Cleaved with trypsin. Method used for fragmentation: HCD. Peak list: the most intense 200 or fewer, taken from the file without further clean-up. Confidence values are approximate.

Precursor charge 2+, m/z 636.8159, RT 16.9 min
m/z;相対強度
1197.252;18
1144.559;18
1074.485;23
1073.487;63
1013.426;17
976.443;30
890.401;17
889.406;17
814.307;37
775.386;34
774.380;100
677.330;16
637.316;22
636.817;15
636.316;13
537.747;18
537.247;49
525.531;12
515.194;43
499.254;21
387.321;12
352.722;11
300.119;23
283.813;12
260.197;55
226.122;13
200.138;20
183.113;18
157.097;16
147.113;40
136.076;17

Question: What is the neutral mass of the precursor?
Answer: 1271.617 Da, calculated as (m/z − 1.00728) × 2.

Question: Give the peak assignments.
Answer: 147.113: y1 +K, 260.197: y2 +I, 677.330: y6, 774.380: y7 +P, 889.406: y8 +D, 976.443: y9 +S, 1073.487: y10 +P, 537.247: y10²⁺, 200.138: b2 +KA, 499.254: b5 +PSD, 1013.426: b10, 183.113: b2-NH3, 636.817: precursor²⁺, 300.119: internal-PSD, 515.194: internal-PQCAD, 537.747: y10²⁺ 13C, 637.316: precursor²⁺ 13C, 775.386: y7 13C, 1074.485: y10 13C

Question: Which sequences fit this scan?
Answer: KAPSDPQCADIK
ID confidence: very strong

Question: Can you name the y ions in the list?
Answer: y1, y2, y6, y7, y8, y9 and y10.

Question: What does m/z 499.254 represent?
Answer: What appears at m/z 499.254 is b5, namely the first 5 residues (KAPSD), charge 1+.